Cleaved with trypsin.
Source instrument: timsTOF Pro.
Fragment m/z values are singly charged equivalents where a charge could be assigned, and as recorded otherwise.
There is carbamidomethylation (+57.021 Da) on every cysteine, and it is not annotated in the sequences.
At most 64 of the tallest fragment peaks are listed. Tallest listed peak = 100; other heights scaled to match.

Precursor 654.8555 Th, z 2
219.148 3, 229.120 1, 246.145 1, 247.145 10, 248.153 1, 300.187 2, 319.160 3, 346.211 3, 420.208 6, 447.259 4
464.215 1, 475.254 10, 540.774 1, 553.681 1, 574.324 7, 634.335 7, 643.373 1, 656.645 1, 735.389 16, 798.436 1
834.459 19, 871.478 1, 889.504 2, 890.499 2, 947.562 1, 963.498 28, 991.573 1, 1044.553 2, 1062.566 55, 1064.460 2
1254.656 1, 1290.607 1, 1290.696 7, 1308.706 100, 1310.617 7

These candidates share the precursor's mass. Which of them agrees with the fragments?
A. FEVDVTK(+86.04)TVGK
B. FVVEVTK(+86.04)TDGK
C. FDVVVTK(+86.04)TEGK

(B)

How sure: good
Peak labels:
parent 1308.71
y(9) 1062.57
y(8) 963.50
y(7) 834.46
y(6) 735.39
b(2) 247.15
b(4) 475.25
b(5) 574.32
y(5) 634.34
y(4) 420.21
a(4) 447.26
b(3) 346.21
y(3) 319.16
a(2) 219.15
y(9)-H2O 1044.55
b(7) isotope 890.50
b(7) 889.50
internal VE 229.12
b(7)-H2O 871.48